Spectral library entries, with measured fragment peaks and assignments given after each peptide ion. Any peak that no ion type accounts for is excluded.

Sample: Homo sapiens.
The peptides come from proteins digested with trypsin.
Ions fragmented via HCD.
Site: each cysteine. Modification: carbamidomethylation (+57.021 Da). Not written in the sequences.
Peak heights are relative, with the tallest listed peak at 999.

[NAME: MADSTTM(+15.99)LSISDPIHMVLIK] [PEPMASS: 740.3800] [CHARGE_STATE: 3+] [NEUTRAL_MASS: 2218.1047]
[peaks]
129.103/215 "y1-H2O"
130.087/213 "y1-NH3"
147.114/444 "y1"
173.130/190 "int(LS-CO)"
175.091/779 "a2"
201.125/106 "int(LS)"
203.087/601 "b2"
260.199/299 "y2"
318.114/399 "b3"
370.730/107 "y6^2"
373.283/354 "y3"
472.353/198 "y4"
475.800/553 "y8^2"
576.832/111 "y10^2"
578.313/101 "int(PIHMV)"
603.396/108 "y5"
633.370/103 "y11^2"
676.889/377 "y12^2"
691.400/238 "int(PIHMVL)"
719.049/101 "precursor-CH4SO^3"
719.383/206 "precursor-CH4SO^3 13C"
733.434/169 "y13^2"
733.932/231 "y13^2 13C"
736.267/98 "b7-H2O"
806.953/97 "y14^2"
857.477/90 "y15^2"
936.385/196 "b9-H2O"
950.598/835 "y8"
1065.623/276 "y9"
1152.653/999 "y10"
1265.748/288 "y11"
1352.772/628 "y12"
1465.851/109 "y13"
//
Match confidence: confident, 98%

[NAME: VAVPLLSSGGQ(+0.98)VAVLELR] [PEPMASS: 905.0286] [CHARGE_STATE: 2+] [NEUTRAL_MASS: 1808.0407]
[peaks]
171.112/289 "b2"
175.119/127 "y1"
183.149/362 "int(PL-CO)"
197.128/237 "int(VP)"
211.143/498 "int(PL)"
270.180/69 "b3"
288.202/231 "y2"
324.227/221 "int(PLL)"
381.249/74 "int(AVPL)"
411.260/77 "int(PLLS)"
417.246/73 "y3"
530.329/129 "y4"
593.399/54 "b6"
629.398/78 "y5"
700.432/165 "y6"
770.440/559 "y15^2"
799.501/142 "y7"
819.974/72 "y16^2"
985.568/170 "y9"
1042.589/429 "y10"
1129.618/469 "y11"
1216.650/999 "y12"
1329.732/474 "y13"
1442.818/105 "y14"
1539.871/427 "y15"
//
Match confidence: confident, 99%

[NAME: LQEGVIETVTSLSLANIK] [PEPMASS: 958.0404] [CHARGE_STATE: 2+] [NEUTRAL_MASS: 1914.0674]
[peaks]
147.113/88 "y1"
187.070/67 "int(EG)"
225.123/131 "b2-NH3"
242.150/707 "b2"
260.199/66 "y2"
268.128/85 "int(EGV-H2O)"
286.139/340 "int(EGV)"
371.190/148 "b3"
399.224/146 "int(EGVI)"
411.187/96 "b4-NH3"
414.197/117 "int(QEGV)"
428.211/105 "b4"
445.274/119 "y4"
499.287/395 "a5"
510.258/154 "b5-NH3"
527.280/359 "b5"
645.390/418 "y6"
845.513/165 "y8"
946.556/683 "y9"
1045.617/351 "y10"
1146.677/648 "y11"
1252.662/112 "b12-H2O"
1275.723/984 "y12"
1388.798/999 "y13"
1544.904/260 "y15"
1673.936/151 "y16"
//
Match confidence: confident, 99%

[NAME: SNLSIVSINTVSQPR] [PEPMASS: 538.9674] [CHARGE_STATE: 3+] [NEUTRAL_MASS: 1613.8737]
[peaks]
101.072/50 "immonium Q"
173.129/366 "int(LS-CO)"
175.119/182 "y1"
185.056/157 "b2-NH3"
188.104/45 "int(NT-CO)"
198.088/48 "int(NT-H2O)"
201.124/305 "int(LS)"
202.083/912 "b2"
216.098/280 "int(NT)"
228.135/62 "int(NL)"
255.146/165 "y2-NH3"
272.172/154 "y2"
315.166/224 "b3"
384.188/188 "b4-H2O"
400.231/61 "y3"
402.198/64 "b4"
416.214/48 "int(SINT)"
487.263/999 "y4"
497.273/221 "b5-H2O"
515.284/45 "b5"
586.332/613 "y5"
687.379/384 "y6"
783.412/207 "y7-H2O"
784.394/67 "y7-NH3"
801.423/526 "y7"
896.498/52 "y8-H2O"
983.527/140 "y9-H2O"
1001.538/78 "y9"
//
Match confidence: confident, 99%